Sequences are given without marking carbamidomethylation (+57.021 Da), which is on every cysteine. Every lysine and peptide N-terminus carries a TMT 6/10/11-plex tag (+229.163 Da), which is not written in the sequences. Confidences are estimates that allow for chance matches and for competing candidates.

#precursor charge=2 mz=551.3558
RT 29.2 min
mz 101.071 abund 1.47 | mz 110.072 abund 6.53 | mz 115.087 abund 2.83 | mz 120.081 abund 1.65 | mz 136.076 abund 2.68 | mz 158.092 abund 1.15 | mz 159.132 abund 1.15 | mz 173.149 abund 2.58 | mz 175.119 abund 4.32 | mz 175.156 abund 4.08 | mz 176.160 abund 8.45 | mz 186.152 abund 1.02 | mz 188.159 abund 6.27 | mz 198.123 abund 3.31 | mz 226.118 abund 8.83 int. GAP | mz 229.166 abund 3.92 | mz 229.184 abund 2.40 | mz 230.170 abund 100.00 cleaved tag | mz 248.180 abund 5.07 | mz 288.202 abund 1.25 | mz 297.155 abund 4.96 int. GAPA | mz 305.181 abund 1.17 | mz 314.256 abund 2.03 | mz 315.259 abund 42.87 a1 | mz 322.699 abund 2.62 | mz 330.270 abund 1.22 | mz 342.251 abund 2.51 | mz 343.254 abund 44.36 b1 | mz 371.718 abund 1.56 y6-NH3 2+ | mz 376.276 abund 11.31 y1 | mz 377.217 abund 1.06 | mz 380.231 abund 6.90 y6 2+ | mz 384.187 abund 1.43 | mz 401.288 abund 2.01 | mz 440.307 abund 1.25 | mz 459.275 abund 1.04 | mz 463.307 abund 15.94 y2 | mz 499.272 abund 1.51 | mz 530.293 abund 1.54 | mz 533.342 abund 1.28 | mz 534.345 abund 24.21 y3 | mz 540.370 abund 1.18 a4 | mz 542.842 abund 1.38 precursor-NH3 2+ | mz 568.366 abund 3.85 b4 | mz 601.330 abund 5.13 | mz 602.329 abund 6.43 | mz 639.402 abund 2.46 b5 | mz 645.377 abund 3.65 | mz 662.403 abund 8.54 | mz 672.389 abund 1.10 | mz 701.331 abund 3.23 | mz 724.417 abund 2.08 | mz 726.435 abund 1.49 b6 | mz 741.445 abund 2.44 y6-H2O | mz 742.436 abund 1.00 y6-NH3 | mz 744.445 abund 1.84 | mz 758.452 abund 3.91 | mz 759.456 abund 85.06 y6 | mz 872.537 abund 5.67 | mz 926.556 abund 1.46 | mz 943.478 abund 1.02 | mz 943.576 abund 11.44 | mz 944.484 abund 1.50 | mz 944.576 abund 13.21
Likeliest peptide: LGAPASK 55%
Measured neutral mass: 1100.697 Da

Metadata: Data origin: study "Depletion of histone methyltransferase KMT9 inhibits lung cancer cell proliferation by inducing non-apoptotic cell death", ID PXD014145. Sample species: Homo sapiens. The sample: strain: A549; material: cells; time: 3 days after transfection; medium: DMEM with 10% fetal calf serum; mixed conditions: siControl and siKMT9alpha knock-down, 4 replicates each. Enzyme: trypsin. Spectra from Q Exactive, fragmentation method HCD.